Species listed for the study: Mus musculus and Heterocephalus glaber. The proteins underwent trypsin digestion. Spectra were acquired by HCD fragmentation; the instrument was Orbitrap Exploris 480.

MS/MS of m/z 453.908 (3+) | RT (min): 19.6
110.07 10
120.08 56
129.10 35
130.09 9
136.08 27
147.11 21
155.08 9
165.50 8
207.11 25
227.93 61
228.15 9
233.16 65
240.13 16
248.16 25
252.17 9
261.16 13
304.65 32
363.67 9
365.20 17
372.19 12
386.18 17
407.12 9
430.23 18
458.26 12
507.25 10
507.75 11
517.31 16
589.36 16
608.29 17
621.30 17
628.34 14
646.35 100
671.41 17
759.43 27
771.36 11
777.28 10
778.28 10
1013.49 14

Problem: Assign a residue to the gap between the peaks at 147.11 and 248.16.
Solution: The separation is 101.05, consistent with threonine (T) at residue mass 101.05.

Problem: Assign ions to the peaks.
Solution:
129.10  y_1-H2O
304.65  b_5^2
136.08  Y immonium
248.16  y_2
147.11  y_1
365.20  b_3
608.29  b_5
386.18  b_6^2
589.36  y_5
240.13  b_4^2
1013.49  b_8
458.26  y_4-H2O
771.36  b_6
507.75  b_8^2 13C
507.25  b_8^2
110.07  H immonium
228.15  b_2
130.09  y_1-NH3

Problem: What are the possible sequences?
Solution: ARHNEYLEVTK, 99%

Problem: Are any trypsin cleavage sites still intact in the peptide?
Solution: The count is 1, after R2.